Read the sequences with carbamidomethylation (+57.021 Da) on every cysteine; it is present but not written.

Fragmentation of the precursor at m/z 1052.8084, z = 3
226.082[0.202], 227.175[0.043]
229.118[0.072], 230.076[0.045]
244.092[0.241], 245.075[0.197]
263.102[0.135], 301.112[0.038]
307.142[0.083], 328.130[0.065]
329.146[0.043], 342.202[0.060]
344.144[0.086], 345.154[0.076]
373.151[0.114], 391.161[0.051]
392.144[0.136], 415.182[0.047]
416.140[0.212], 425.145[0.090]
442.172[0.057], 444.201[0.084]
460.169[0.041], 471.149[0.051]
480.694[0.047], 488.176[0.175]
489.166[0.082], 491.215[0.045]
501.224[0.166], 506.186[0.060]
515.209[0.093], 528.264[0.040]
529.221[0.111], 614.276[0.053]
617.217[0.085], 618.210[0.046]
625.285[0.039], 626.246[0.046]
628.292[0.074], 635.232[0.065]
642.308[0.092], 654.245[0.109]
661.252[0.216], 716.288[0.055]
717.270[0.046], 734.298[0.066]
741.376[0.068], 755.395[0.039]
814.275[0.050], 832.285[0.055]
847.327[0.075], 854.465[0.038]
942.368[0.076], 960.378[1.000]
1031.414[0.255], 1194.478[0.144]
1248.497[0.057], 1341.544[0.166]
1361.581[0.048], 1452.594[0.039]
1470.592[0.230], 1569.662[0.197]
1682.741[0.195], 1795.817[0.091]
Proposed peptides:
  ENFDEVVNDADIILVEFYAP[Oxidation]WCGHCK, 60%
  ENFDEVVNDADIILVEFYAPW[Oxidation]CGHCK, 30%
From protein: Protein disulfide-isomerase A4 (PDIA4, P13667); Location: 185-210
Fragment ions, taking the likeliest candidate: 226.08 b2-18, 227.18 internal II, 229.12 internal EV, 230.08 internal ND, 244.09 b2, 245.08 internal DE, 263.10 internal FD, 301.11 internal NDA, 307.14 y2, 329.15 internal VND, 342.20 internal DII, 344.14 internal DEV, 373.15 b3-18, 391.16 b3, 392.14 internal FDE, 415.18 internal DADI, 416.14 internal NDAD, 444.20 y3, 480.69 y7^2, 488.18 b4-18, 491.22 internal FDEV, 501.22 y4, 506.19 b4, 617.22 b5-18, 635.23 b5, 654.25 internal P[Oxidation]WCGH, 661.25 y5, 716.29 b6-18, 717.27 b6-17, 734.30 b6, 814.28 internal P[Oxidation]WCGHC, 847.33 y6, 960.38 y7, 1031.41 y8, 1194.48 y9, 1248.50 b11, 1341.54 y10, 1361.58 b12, 1470.59 y11, 1569.66 y12, 1682.74 y13, 1795.82 y14

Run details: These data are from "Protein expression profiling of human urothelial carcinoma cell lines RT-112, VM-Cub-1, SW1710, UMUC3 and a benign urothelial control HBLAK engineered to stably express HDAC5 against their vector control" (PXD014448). The sample was taken from Homo sapiens. The sample: strain: UM-UC-3; material: cultured cells; genotype: HDAC5 overexpression (lentiviral); health: urothelial carcinoma; medium: DMEM GlutaMAX with 10% fetal calf serum. Digested with trypsin. Instrument: Q Exactive; fragmentation: HCD.